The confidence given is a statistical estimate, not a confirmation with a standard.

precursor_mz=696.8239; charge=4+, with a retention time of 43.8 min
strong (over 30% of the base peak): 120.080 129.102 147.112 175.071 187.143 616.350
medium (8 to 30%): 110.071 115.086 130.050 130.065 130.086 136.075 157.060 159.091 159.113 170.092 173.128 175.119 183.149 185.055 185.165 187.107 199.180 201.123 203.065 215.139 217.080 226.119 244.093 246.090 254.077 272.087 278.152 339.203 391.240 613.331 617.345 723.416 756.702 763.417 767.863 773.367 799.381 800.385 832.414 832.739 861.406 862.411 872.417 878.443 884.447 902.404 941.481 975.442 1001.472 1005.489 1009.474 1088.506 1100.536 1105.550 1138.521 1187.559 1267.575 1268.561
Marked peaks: 120.080: imm(F), 129.102: y1-H2O, 130.086: y1-NH3, 147.112: y1, 159.091: imm(W), 159.113: internal SV-CO, 175.071: a2, 185.055: b2-H2O, 187.107: internal SV, 203.065: b2, 226.119: internal PQ, 272.087: b3-H2O, 278.152: y2, 339.203: internal PQL, 391.240: y3, 616.350: y5, 763.417: y6, 773.367: b7, 799.381: y19+++, 832.414: y20+++, 861.406: y21+++, 878.443: y7, 975.442: b9, 1009.474: y8, 1138.521: y9, 1267.575: y10
Top hit: DSSVEVRSDWEVKEEMDFPQLMK (confidence 99%)
Elemental formula: C120H186N30O42S2
Precursor neutral mass: 2783.266 Da

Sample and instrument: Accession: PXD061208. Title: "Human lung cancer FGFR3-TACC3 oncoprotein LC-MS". The sample material stems from Homo sapiens. Conditions of this sample: strain: A549; material: cell lysate immunoprecipitate; genotype: FGFR3 overexpression; extract: anti-FLAG immunoprecipitation. Digestion of the proteins employed trypsin. Precursors were fragmented using HCD; instrument: Orbitrap Exploris 480.